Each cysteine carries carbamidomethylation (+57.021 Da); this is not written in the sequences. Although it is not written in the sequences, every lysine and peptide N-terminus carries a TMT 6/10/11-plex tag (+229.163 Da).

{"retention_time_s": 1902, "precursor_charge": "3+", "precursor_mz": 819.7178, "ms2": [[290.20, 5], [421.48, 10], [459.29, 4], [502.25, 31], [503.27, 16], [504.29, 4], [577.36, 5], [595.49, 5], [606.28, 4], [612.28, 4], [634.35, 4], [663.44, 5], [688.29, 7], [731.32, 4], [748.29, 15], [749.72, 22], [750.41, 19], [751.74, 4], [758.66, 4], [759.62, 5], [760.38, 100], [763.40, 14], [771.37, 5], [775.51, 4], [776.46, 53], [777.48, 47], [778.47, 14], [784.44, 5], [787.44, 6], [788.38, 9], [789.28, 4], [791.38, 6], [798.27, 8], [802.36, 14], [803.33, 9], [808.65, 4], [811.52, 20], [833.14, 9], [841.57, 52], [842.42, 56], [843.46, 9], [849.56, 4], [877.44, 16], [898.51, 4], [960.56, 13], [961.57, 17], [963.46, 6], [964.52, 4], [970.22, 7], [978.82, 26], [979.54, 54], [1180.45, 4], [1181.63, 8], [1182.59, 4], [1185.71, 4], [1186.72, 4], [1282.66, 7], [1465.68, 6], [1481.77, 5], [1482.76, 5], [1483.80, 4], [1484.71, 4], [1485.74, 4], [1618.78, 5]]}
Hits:
#1 GSTTSIPSPQSDGGDPNQPDDR	90%
Backbone bonds with an ion: 7 of 21; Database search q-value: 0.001; Protein: Nucleotidyltransferase MB21D2 (MB21D2, Q8IYB1); Observed mass: 2456.132 Da
Ion assignments:
290.20  y2
502.25  y4
421.48  y7(2+)
749.72  y14(2+)
663.44  b5
776.46  b6
960.56  b8
1185.71  b10
978.82  b18(2+)
612.28  y5-H2O
1484.71  b14-NH3
841.57  y16(2+) or y7
1485.74  b14-NH3 13C

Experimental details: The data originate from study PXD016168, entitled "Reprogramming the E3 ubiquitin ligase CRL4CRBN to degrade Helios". Taxonomy: Homo sapiens. Recorded for this sample: run type: fraction series; strain: Jurkat; material: cells; health: T-cell acute lymphoblastic leukemia cell line; time: 4 hours; tmt channels: vehicle (DMSO) x3, ALV1 1 µM, ALV2 1 µM; fraction: 14. Peptides were generated by digestion with trypsin. Instrument: Orbitrap Fusion Lumos; fragmentation: CID. Fragment m/z values are accurate only to about 0.5.